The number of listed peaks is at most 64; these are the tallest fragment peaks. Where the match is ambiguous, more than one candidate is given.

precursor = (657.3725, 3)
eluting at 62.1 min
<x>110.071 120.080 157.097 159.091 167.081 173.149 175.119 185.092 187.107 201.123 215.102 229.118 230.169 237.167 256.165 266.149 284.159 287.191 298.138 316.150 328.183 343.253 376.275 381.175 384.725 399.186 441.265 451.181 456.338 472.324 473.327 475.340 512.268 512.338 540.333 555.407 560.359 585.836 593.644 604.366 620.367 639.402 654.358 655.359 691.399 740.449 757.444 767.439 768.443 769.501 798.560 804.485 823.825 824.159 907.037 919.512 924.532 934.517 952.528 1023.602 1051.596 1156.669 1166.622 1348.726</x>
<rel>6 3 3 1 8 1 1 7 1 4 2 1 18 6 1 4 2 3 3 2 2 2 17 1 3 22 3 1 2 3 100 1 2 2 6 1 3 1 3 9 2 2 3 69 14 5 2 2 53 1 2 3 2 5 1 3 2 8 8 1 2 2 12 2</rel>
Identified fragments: 157.097 [internal GV], 167.081 [internal PS-H2O], 185.092 [internal PS], 187.107 [internal SV], 201.123 [internal LS], 215.102 [internal VD], 229.118 [internal DL], 230.169 [intact tag], 237.167 [y2++], 266.149 [internal PSV-H2O], 284.159 [internal PSV], 287.191 [b1], 298.138 [internal DLS-H2O], 316.150 [internal DLS], 328.183 [internal VDL], 376.275 [y1], 399.186 [internal PSVD], 441.265 [b3], 473.327 [y2], 512.268 [internal PSVDL], 512.338 [a4], 540.333 [b4], 604.366 [y3], 655.359 [b5], 691.399 [y4], 740.449 [a6], 768.443 [b6], 804.485 [y5], 919.512 [y6], 924.532 [a8], 934.517 [b8-H2O], 952.528 [b8], 1023.602 [a9], 1051.596 [b9], 1166.622 [b10], 1348.726 [b12-H2O]
ID: [+229.1629]-GPGVDLPSVDLSMPK[+229.1629]
Match confidence: confident
Modifications: a TMT 6/10/11-plex tag on the N-terminus and a TMT 6/10/11-plex tag on K15
Calculated monoisotopic mass: 1969.0960 Da
Mass error: -0.2 ppm
Matched intensity: 87%
Protein: AHNAK nucleoprotein (Ahnak, E9Q616)
Residues the ladder does not order: P2-G3, P7-S8

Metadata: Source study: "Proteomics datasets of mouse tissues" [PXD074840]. The sample derives from Mus musculus. Sample conditions: strain: C57BL/6N; sex: male and female mixed in TMT set. The proteins had been digested by trypsin. Measured on Orbitrap Exploris 240 (HCD).